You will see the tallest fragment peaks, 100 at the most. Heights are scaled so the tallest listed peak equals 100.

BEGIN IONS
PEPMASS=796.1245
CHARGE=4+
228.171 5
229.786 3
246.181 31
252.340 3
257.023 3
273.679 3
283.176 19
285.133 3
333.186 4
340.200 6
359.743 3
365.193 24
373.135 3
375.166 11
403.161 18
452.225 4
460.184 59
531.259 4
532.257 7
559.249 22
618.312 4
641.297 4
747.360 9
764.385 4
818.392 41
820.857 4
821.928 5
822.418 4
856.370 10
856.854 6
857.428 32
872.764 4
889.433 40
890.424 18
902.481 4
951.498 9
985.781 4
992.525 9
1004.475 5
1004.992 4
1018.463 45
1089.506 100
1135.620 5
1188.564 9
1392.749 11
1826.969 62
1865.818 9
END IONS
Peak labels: y2 +VK 246.181; y5 +NEE 618.312; y6 +E 747.360; y7 +A 818.392; y8 +A 889.433; y9 +E 1018.463; y10 +A 1089.506; y11 +V 1188.564; y15²⁺ 764.385; y16²⁺ +W 857.428; y18²⁺ +FF 1004.475; b3 +INH 365.193; b4 +S 452.225; b14²⁺ 856.370; b16 +PG 1865.818; y2-H2O 228.171; int(PGK) 283.176; int(HF) 285.133; int(GPGK) 340.200; int(ENE) 373.135
Candidate peptides:
1. INHSDGEHFHFFWGPGKVAEAAENEEVK	99%
Chemical formula: C144H201N39O44 | Theoretical neutral mass: 3180.4690 Da | Error: -0.0 ppm | Explained intensity: 58% | Source protein: Putative 4Fe-4S ferredoxin iron-sulfur binding domain protein (NVIE_023810, A0A060HU55) | Location: 17-44 | Taxon: Nitrososphaera viennensis | Precursor neutral mass: 3180.469 Da | Order not shown by the fragments: I1-H3, D5-H10, P15-G16, N24-E26, V27-K28

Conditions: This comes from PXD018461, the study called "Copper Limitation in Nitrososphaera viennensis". Source species: Nitrososphaera viennensis EN76. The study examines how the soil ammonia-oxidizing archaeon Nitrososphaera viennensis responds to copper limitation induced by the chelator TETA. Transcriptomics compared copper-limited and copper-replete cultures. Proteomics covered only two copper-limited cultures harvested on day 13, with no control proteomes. Conditions of this sample: strain: EN76; material: cells; treatment: copper limitation (TETA chelator); time: 13 days; extract: TRIzol protein extract. Enzyme used for proteolysis: trypsin. Measured on Q Exactive Plus. The software merged each recognised isotope cluster into one peak at charge 1.